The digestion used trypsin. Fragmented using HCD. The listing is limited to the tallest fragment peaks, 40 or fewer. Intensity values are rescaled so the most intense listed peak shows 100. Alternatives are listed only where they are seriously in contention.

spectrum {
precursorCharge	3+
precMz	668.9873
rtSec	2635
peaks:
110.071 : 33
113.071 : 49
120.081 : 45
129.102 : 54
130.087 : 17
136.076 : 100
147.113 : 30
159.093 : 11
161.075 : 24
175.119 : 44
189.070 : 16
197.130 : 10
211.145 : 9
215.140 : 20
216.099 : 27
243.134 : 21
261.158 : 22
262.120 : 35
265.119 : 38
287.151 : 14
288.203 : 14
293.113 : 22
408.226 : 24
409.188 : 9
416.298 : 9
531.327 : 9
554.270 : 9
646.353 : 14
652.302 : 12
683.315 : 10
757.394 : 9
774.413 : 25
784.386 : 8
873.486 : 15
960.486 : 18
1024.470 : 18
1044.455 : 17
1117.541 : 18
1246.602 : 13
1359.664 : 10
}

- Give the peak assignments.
  y(1) +R: 175.119
y(3) +LK: 416.298
y(4) +D: 531.327
y(5) +D: 646.353
y(6) +Q: 774.413
y(7) +V: 873.486
y(9) +DE: 1117.541
y(10) +E: 1246.602
y(11) +L: 1359.664
b(2) +GM: 189.070
y(6)-NH3: 757.394
a(2): 161.075

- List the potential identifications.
  GMSQLELEDEVQDDLKR (prob. 99%)